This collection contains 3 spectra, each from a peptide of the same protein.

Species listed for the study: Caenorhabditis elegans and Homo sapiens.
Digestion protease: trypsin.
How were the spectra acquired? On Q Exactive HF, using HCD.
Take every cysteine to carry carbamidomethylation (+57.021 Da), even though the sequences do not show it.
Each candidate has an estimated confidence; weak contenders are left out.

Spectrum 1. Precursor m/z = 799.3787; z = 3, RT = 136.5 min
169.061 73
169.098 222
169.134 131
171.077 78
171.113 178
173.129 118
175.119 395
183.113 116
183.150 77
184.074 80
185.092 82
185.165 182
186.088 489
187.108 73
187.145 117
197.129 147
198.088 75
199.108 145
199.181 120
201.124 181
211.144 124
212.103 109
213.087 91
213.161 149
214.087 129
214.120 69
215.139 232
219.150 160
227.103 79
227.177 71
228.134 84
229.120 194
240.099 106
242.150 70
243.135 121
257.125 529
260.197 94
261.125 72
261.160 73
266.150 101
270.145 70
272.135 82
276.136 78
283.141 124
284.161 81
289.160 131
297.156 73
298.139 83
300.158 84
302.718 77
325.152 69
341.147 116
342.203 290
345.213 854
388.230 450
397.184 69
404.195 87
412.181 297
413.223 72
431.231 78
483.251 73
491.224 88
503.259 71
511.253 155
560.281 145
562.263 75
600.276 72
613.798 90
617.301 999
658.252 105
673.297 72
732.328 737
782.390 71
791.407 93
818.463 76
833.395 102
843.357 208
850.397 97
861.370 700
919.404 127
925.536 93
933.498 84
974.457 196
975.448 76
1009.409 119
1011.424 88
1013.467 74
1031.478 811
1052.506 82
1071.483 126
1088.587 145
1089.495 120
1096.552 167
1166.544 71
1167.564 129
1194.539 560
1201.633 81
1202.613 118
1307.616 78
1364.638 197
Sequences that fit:
#1 NAAFSAGAGDGLGLYGLEDGGDVNR: 99%
Ions assigned: 169.061 -> b2-NH3, 171.113 -> internal GL, 175.119 -> y1, 186.088 -> b2, 214.120 -> internal VN, 215.139 -> internal LE-CO, 228.134 -> internal GLG, 240.099 -> b3-NH3, 243.135 -> internal LE, 257.125 -> b3, 272.135 -> y2-NH3, 289.160 -> y2, 300.158 -> internal GLE, 388.230 -> y3, 404.195 -> b4, 491.224 -> b5, 503.259 -> y4, 560.281 -> y5, 562.263 -> b6, 600.276 -> y6-NH3, 617.301 -> y6, 673.297 -> b8-NH3, 732.328 -> y7, 843.357 -> y8-H2O, 861.370 -> y8, 974.457 -> y9, 1013.467 -> y10-H2O, 1031.478 -> y10, 1071.483 -> b13-H2O, 1089.495 -> b13, 1194.539 -> y11, 1307.616 -> y12, 1364.638 -> y13

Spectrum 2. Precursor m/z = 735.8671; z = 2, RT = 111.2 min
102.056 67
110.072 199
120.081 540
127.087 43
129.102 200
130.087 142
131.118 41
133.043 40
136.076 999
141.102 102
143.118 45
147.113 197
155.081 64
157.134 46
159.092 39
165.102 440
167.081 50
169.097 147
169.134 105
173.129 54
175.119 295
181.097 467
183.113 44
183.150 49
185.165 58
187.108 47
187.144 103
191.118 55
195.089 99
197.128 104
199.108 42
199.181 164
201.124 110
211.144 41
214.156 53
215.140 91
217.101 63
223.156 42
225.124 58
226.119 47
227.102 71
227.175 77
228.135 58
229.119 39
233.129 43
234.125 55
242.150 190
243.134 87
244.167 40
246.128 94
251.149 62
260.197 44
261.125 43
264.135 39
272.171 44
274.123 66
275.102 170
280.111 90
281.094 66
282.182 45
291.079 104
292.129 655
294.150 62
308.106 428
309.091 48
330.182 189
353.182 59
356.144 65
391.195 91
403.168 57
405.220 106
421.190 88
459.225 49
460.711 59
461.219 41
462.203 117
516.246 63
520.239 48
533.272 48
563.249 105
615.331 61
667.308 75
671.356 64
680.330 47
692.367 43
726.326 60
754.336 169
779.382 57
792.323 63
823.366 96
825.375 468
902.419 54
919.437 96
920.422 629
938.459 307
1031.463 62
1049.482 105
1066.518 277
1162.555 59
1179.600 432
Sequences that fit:
#1 YQLQIASFESER: 99%
Ions assigned: 102.056 -> imm E, 120.081 -> imm F, 136.076 -> imm Y, 175.119 -> y1, 264.135 -> a2, 274.123 -> b2-H2O, 275.102 -> b2-NH3, 292.129 -> b2, 391.195 -> y3, 461.219 -> y8-NH3++, 516.246 -> b4-NH3, 520.239 -> y4, 533.272 -> b4, 667.308 -> y5, 754.336 -> y6, 825.375 -> y7, 938.459 -> y8, 1049.482 -> y9-NH3, 1066.518 -> y9, 1179.600 -> y10

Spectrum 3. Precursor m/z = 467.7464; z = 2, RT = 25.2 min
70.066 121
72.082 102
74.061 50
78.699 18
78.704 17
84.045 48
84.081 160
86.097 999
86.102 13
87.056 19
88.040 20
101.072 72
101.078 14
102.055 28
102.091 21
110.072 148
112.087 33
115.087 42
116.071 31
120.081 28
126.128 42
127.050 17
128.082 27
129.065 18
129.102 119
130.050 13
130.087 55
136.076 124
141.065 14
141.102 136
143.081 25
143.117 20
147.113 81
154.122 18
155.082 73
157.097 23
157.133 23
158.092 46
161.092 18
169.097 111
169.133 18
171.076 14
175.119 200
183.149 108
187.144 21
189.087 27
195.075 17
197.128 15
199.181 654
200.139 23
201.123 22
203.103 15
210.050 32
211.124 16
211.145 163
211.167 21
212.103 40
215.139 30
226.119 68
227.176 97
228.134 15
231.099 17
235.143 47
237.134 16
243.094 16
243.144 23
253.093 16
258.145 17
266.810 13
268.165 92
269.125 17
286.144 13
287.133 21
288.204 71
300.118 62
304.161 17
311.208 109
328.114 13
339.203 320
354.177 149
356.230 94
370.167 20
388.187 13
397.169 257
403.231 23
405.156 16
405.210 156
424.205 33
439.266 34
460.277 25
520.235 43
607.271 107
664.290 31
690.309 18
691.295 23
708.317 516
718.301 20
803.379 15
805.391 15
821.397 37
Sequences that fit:
#1 LITSDTER: 99%
Ions assigned: 74.061 -> imm T, 84.045 -> imm E-H2O, 86.097 -> imm L/I, 88.040 -> imm D, 102.055 -> imm E, 112.087 -> imm R-NH3, 158.092 -> y1-NH3, 161.092 -> internal TS-CO, 171.076 -> internal TS-H2O, 175.119 -> y1, 187.144 -> internal IT-CO, 189.087 -> internal TS, 197.128 -> internal IT-H2O, 199.181 -> a2, 203.103 -> internal TE-CO, 215.139 -> internal IT, 227.176 -> b2, 231.099 -> internal TE, 287.133 -> y2-NH3, 304.161 -> y2, 388.187 -> y3-NH3, 405.210 -> y3, 520.235 -> y4, 607.271 -> y5, 690.309 -> y6-H2O, 691.295 -> y6-NH3, 708.317 -> y6, 803.379 -> y7-H2O, 821.397 -> y7

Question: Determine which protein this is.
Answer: Rootletin-like coiled-coil domain-containing protein (lfi-1, A0A5E4LWV7, Caenorhabditis elegans).